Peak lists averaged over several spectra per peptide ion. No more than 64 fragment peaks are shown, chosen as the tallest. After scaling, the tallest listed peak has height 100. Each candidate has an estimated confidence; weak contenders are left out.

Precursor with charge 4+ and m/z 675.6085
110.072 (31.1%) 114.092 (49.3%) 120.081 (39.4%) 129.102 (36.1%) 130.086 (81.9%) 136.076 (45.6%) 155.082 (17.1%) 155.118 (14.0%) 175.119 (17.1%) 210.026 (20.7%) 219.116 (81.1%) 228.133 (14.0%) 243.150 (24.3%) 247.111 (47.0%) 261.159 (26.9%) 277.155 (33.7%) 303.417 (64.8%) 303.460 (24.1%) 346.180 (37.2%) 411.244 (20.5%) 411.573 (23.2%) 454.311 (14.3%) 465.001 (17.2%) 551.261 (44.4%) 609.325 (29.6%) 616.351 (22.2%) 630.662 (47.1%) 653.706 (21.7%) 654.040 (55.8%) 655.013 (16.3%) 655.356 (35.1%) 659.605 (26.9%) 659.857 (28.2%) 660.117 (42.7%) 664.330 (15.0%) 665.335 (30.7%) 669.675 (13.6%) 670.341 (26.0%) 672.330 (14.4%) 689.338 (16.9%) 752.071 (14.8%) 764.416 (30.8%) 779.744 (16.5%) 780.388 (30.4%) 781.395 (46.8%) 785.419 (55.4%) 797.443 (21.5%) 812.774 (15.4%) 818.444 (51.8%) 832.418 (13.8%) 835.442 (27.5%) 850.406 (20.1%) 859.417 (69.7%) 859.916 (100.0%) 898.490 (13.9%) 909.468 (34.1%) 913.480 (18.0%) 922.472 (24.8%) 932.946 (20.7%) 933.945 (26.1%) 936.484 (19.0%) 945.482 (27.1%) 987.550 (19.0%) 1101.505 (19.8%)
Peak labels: Imm-H (110.07); Imm-F (120.08); y1 (175.12); a2 (219.12); b2 (247.11); b3 (346.18); y11+++ (411.24); y11+++ 13C (411.57); y11++ (616.35); y17+++ (630.66); prec-CH4SO++++ (659.61); prec-CH4SO++++ 13C (659.86); prec-CH4SO++++ 13C2 (660.12); y21+++ (785.42); y22+++ (818.44); y17-CH4SO++ (913.48); y17-H2O++ (936.48); y17++ (945.48)
Peptide call: M(ox)VVTLIHPIAM(ox)DDGLRFAIREGGR
Posterior probability: 0.60
Lower-ranked matches: none

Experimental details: Organism of origin: Escherichia coli. MS2 fragmentation method: HCD.